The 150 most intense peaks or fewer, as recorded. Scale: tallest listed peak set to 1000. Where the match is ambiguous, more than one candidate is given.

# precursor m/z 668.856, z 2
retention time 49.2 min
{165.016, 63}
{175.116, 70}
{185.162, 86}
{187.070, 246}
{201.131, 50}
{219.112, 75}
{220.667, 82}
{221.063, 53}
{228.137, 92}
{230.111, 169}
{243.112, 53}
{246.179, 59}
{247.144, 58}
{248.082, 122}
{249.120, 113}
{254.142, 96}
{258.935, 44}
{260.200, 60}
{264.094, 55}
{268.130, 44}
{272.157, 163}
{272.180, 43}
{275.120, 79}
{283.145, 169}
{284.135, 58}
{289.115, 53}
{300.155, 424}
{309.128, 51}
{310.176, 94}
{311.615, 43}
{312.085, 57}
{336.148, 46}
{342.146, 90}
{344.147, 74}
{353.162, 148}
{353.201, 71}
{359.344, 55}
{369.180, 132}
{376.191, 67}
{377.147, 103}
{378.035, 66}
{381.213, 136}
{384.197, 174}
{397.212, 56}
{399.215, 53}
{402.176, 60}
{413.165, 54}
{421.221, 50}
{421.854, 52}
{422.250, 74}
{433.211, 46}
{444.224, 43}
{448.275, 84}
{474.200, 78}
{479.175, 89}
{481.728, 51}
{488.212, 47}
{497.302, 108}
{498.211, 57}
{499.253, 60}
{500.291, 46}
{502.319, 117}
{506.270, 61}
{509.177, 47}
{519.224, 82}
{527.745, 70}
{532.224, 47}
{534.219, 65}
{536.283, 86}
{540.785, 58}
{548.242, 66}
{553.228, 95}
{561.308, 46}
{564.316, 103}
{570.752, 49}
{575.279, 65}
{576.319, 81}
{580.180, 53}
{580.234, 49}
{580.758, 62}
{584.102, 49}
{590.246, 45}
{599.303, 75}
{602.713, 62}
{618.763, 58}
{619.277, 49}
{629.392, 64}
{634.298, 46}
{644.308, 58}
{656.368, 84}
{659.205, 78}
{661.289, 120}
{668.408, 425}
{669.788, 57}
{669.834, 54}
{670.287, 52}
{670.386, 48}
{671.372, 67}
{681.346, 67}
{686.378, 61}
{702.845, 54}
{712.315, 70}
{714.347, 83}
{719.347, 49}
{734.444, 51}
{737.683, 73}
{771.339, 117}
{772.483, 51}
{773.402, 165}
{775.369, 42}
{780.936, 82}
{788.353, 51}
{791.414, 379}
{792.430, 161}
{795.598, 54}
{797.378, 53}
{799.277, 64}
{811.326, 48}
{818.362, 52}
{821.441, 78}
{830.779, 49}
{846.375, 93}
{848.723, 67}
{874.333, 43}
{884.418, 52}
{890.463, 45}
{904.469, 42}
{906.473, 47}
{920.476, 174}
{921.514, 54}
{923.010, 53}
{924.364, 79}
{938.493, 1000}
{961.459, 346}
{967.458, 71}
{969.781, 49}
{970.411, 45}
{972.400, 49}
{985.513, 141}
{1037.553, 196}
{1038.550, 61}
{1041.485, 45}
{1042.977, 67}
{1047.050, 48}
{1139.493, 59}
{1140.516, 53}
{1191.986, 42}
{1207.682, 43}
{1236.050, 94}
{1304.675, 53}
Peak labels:
  260.200 y2+
  448.275 y4+
  791.414 y7+
  938.493 y8+
  1037.553 y9+
  1207.682 y11+
  187.070 b2+
  300.155 b3+
  399.215 b4+
  773.402 y7-H2O+
  920.476 y8-H2O+
  381.213 b4-H2O+
  272.157 a3+
  1038.550 y9+ 13C
Ranking:
  EGIVFNTQSTIK (confidence 0.99)
Modifications: none
Molecular formula: C59H97N15O20
Calculated monoisotopic mass: 1335.7034 Da
Bonds covered: 7 of 11
Specificity: one end was not made by the enzyme
Residues whose order the peaks leave open: N6-Q8, S9-T10, I11-K12

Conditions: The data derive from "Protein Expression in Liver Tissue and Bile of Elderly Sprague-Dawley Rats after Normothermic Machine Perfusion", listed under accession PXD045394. The sample analysed here came from Rattus norvegicus. Sample conditions: strain: Sprague-Dawley; material: liver tissue. Digested with trypsin. The instrument in this experiment was impact II.